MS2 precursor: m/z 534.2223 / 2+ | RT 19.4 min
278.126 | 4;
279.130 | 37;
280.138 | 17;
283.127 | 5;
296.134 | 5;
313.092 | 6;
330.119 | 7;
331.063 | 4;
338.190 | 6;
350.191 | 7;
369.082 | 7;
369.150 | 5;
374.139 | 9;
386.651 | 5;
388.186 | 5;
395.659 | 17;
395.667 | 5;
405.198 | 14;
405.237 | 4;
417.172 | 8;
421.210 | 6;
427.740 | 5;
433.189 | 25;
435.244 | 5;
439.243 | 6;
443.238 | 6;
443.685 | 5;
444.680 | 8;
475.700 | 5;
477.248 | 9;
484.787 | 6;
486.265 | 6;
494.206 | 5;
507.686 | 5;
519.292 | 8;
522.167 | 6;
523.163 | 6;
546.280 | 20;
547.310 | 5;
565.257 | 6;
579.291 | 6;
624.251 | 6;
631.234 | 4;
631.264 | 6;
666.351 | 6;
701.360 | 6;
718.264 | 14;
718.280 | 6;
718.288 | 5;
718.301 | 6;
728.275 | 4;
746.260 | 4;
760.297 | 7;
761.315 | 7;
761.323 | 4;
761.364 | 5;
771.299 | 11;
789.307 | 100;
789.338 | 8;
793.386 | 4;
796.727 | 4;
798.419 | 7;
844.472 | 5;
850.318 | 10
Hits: {"ASHHIY(+79.97)PY": "95%"}
Modified residues: phosphorylation on Y6 | Molecular formula: C47H63N12O15P | Theoretical neutral mass: 1066.4273 Da | Bond coverage: 5 of 7 | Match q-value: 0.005 | Source protein: SWI/SNF complex subunit SMARCC1 (SMARCC1, Q92922) | Residues: 202-209
Peak labels: 278.13 b3-H2O+, 279.13 y2+, 296.13 b3+, 386.65 y5++, 405.20 a4+, 433.19 b4+, 443.69 b7++, 522.17 y3+, 546.28 b5+, 631.23 int HHIY(+79.97), 761.32 a6+, 771.30 b6-H2O+, 789.31 b6+

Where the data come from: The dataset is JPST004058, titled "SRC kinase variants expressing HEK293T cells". The sample material stems from Homo sapiens. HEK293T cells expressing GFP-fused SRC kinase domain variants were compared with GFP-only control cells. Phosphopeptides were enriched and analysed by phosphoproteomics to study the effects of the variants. Sample details: strain: HEK293T; material: cell lysate; extract: TiO2 phosphopeptide enrichment. Cleavage enzyme: trypsin.